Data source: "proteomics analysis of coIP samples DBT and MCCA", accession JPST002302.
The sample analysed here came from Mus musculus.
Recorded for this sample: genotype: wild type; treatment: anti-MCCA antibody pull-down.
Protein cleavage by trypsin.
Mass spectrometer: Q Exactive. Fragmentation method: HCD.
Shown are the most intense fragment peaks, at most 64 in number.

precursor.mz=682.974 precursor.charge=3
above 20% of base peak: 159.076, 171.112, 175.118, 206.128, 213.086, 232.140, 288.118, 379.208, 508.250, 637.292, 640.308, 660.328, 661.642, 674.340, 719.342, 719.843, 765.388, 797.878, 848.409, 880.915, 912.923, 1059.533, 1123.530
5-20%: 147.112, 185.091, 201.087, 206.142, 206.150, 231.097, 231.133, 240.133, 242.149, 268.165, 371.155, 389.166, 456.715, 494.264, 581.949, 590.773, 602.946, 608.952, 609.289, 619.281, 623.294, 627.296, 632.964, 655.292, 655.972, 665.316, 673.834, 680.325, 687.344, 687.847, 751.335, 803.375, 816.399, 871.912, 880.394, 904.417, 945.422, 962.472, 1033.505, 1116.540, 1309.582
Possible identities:
1. SAETEK[+57.0215]EMATM[+15.9949]KEEFGR (prob. 0.55)
2. SAETEKEM[+57.0215]ATM[+15.9949]KEEFGR (prob. 0.15)
These differ only in where the modification sits.
Observed mass: 2045.900 Da
Fragment matches, taking the likeliest candidate: b2 (159.076) | y1 (175.118) | y2 (232.140) | b3 (288.118) | b4-H2O (371.155) | y3 (379.208) | b4 (389.166) | y7++ (456.715) | y4 (508.250) | y5-H2O (619.281) | y5 (637.292) | precursor-CH4SO+++ (661.642) | y6 (765.388) | y14++ (880.394)